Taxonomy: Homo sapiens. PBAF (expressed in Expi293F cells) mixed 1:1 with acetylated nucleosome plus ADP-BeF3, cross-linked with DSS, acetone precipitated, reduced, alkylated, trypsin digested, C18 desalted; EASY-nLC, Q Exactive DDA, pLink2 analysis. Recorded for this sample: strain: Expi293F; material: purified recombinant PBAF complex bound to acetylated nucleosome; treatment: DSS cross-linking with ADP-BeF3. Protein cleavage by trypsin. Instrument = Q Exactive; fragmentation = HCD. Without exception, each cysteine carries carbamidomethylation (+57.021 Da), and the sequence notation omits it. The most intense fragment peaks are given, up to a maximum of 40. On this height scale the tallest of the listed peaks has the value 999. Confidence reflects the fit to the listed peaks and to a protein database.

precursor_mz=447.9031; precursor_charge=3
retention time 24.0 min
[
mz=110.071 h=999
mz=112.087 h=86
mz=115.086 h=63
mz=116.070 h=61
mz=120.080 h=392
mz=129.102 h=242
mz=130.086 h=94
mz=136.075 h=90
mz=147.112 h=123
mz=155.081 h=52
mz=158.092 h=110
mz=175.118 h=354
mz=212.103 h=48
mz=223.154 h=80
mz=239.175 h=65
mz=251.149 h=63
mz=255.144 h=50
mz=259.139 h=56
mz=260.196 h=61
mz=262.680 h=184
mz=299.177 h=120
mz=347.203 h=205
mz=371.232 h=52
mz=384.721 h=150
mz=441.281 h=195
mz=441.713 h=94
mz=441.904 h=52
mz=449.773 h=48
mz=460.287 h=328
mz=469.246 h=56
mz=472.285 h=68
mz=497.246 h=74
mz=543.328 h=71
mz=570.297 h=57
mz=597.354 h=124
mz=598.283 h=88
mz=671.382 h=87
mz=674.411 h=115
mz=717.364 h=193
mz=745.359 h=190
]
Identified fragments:
175.118,y1
347.203,y3
460.287,y4
299.177,y5²⁺
497.246,b4
745.359,b6
441.713,b7²⁺
158.092,y1-NH3
259.139,y2-NH3
717.364,a6
441.904,precursor-H2O³⁺
212.103,int. PN
223.154,int. HL-CO
251.149,int. HL
110.071,imm(H)
112.087,imm(R-NH3)
120.080,imm(F)
Peptide candidates:
1. RPNETFHLATR | 0.99
PTMs: none
Precursor error: -5.6 ppm
Share of listed intensity explained: 61%
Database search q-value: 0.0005
Source protein: Protein polybromo-1 (PBRM1, Q86U86)
Organism: Homo sapiens
Termini: one end was not made by the enzyme
Stretches of unproven order: R1-E4, T5-F6, A9-T10